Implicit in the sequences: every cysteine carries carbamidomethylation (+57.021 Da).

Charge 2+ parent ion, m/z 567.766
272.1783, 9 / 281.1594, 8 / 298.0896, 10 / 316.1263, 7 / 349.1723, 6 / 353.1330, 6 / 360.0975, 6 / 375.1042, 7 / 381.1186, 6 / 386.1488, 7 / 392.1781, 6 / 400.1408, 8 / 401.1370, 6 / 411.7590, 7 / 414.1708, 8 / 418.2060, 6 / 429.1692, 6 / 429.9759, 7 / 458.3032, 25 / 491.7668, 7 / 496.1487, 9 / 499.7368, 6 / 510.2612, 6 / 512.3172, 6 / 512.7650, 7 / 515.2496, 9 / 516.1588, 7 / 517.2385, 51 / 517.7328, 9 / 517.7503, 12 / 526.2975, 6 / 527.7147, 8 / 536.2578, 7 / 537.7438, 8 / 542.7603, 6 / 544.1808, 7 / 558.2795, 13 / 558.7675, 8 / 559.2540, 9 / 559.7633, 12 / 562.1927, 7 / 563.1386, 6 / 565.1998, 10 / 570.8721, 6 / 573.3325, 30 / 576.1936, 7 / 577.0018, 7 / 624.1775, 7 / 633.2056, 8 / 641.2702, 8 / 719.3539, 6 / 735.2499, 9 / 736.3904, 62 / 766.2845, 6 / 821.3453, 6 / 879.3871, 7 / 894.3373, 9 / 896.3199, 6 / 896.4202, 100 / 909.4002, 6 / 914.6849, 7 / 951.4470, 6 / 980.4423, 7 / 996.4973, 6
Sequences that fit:
#1 THCYDGLLR	99%
PTMs: only the fixed ones; Elemental formula: C48H75N15O15S; Share of listed intensity explained: 40%; Measured neutral mass: 1133.517 Da; Specificity: one end was not made by the enzyme; Order not fixed by the main ion series: G6-R9
Annotation:
| m/z | ion |
|---|---|
| 458.3032 | y4 |
| 573.3325 | y5 |
| 736.3904 | y6 |
| 896.4202 | y7 |
| 517.2385 | y8(2+) |
| 879.3871 | y7-NH3 |
| 559.2540 | parent-NH3(2+) |

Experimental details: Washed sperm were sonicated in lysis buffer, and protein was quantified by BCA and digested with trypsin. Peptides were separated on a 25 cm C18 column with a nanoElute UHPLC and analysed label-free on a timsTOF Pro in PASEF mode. Protease for the digest: trypsin. Spectrometer: timsTOF Pro.